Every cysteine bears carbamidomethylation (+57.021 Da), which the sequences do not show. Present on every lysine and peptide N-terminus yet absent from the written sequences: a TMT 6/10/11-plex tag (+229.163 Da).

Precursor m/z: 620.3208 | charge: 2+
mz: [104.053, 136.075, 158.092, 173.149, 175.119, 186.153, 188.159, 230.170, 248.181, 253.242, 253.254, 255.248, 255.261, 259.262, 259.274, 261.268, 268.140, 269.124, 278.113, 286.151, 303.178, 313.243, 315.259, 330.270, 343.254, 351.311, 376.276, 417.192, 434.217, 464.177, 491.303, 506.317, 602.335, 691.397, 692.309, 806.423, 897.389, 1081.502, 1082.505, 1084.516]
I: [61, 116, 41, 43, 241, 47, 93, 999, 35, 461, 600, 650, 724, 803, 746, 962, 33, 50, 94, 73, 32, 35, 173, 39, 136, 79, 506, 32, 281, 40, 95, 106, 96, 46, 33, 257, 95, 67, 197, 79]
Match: IYNADMQR (prob. 99%)
Mods: only the fixed ones
Elemental formula: C50[13C]4H87N14[15N]O16S
Theoretical neutral mass: 1238.6280 Da
Error: -0.8 ppm
Protein: Small subunit ribosomal protein S21 (MGAL_10B019146, A0A8B6BK98)
Residues: 65-72
Taxon: Mytilus galloprovincialis
Precursor neutral mass: 1238.627 Da
Annotation: 104.053 immonium M, 136.075 immonium Y, 158.092 y1-NH3, 175.119 y1, 230.170 whole tag, 286.151 y2-NH3, 303.178 y2, 315.259 a1, 343.254 b1, 417.192 y3-NH3, 434.217 y3, 506.317 b2, 691.397 b4, 806.423 b5, 897.389 y7

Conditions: The biological source of the sample is Mytilus galloprovincialis. Experimental condition: material: oocytes; multiplexed conditions: seawater control, DMSO 1.5 M, ethylene glycol 1.5 M, each cryoprotectant with flash freezing or monitored slow freezing; fraction: 3. Enzyme: trypsin. The mass spectrometer used for acquisition was LTQ Orbitrap Elite.